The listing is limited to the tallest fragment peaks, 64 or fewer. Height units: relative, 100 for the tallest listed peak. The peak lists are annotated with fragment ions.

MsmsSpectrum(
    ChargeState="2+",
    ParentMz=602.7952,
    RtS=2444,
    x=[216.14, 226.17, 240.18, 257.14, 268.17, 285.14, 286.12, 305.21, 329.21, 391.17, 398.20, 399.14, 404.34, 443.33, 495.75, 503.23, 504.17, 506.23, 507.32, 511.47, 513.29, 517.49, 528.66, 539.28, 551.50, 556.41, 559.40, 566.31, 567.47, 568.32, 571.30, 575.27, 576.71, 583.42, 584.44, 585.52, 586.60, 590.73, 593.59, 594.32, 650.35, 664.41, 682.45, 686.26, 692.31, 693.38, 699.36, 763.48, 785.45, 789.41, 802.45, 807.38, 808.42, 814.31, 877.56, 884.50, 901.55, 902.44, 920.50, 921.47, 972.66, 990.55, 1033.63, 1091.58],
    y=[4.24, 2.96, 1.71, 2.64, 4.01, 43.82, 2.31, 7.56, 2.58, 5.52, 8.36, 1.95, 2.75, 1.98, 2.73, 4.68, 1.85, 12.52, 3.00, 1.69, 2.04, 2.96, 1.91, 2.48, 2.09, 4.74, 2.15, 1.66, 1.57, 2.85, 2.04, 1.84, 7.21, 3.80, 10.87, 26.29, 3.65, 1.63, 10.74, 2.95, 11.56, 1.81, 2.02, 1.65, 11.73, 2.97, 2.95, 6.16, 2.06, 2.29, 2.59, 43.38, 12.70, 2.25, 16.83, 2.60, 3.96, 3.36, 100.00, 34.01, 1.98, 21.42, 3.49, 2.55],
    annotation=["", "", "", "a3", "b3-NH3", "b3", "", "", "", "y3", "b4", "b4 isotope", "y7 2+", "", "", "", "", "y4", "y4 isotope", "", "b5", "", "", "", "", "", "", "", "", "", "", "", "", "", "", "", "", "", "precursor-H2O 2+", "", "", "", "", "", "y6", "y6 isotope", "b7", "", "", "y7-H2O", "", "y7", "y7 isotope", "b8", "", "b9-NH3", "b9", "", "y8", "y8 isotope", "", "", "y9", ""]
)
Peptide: NGIIDSVDSER
How sure: 99%
Also possible: none close
Modifications: none
Elemental formula: C48H81N15O21
Precursor error: +2.2 ppm
Matched intensity: 63%
Bonds covered: 7 of 10

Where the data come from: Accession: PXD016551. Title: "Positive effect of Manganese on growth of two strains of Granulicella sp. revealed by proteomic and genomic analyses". Derived from Granulicella sp. Experimental condition: strain: WH15; genome: CP042596; material: cells (cytosolic protein extract); time: day 4 of growth; medium: PSYL5 medium. Digested with trypsin. Fragmentation: CID; instrument: LTQ Orbitrap Velos. Fragments were measured at unit resolution, so match them within 0.5 m/z.